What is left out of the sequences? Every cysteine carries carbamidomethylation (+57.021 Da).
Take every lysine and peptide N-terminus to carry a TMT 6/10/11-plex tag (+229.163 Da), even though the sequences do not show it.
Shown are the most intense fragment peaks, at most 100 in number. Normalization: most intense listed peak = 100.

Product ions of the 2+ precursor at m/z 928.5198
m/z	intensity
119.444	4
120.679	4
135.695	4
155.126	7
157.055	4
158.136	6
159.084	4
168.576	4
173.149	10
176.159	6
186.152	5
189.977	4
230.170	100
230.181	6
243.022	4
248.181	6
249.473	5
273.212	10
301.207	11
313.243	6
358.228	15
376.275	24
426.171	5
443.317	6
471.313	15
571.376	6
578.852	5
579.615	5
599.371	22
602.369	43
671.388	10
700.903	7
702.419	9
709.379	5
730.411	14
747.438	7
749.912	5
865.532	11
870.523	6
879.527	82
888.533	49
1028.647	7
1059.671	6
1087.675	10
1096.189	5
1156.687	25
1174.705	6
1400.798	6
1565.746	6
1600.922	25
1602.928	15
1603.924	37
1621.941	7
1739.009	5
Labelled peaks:
  376.28 y1 +K
  602.37 y3 +PE
  749.91 y8²⁺
  301.21 b1 +A
  358.23 b2 +G
  471.31 b3 +L
  599.37 b4 +Q
  730.41 b5 +M
  1087.68 b6 +K
  671.39 y4-H3PO4
  1028.65 y5-H3PO4
  1156.69 b7-H3PO4
  578.85 b7-H3PO4²⁺
  273.21 a1
  443.32 a3
  571.38 a4
  702.42 a5
  1059.67 a6
  879.53 p-H3PO4²⁺
  230.17 tag ion
Putative peptide: AGLQMKS(ph)PEK (99%)
Chemical formula: C70[13C]12H142N16[15N]3O24PS; Error: +0.2 ppm; Bond coverage: 8 of 9; Taxon: Homo sapiens

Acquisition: Species of origin: Homo sapiens. The proteins underwent trypsin digestion. MS/MS acquired on Q Exactive.